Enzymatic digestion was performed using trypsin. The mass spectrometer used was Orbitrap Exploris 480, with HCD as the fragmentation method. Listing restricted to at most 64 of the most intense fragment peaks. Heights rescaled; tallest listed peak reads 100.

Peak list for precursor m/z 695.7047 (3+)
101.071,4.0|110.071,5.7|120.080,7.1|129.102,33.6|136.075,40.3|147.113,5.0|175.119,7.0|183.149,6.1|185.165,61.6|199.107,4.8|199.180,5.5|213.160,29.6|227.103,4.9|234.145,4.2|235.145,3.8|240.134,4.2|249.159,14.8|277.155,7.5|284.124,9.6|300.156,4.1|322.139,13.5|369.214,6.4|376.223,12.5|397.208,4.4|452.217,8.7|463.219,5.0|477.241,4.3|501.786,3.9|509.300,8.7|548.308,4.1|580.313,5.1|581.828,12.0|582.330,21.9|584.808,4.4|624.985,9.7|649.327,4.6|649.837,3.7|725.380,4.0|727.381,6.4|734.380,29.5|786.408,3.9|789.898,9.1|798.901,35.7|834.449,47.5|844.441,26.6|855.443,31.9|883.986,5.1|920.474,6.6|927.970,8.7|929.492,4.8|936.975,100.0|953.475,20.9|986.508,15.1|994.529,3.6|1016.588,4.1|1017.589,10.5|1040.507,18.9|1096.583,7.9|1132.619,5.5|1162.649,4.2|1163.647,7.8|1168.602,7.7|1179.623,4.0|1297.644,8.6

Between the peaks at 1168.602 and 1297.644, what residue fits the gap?
The gap is 129.042, which matches glutamate (E), residue mass 129.043.

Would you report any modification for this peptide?
None.

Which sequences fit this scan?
{"LVYLEGIEKSPEFKSMSK": "near certain, 99%"}

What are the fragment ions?
Imm-F = 120.080, y1-H2O = 129.102, Imm-Y = 136.075, y1 = 147.113, a2 = 185.165, internal PE-CO = 199.107, b2 = 213.160, internal PE = 227.103, y2 = 234.145, internal YL-CO = 249.159, internal YL = 277.155, internal LEG = 300.156, b3 = 376.223, y4 = 452.217, internal YLEG = 463.219, y8^2+ = 477.241, y5 = 580.313, y10^2+ = 584.808, y16^3+ = 624.985, y11^2+ = 649.327, y13-H2O^2+ = 725.380, y6 = 727.381, y13^2+ = 734.380, y14-H2O^2+ = 789.898, y14^2+ = 798.901, y15^2+ = 855.443, y16-H2O^2+ = 927.970, y16^2+ = 936.975, y8 = 953.475, y17^2+ = 986.508, y9 = 1040.507, b10 = 1132.619, y10 = 1168.602, y11 = 1297.644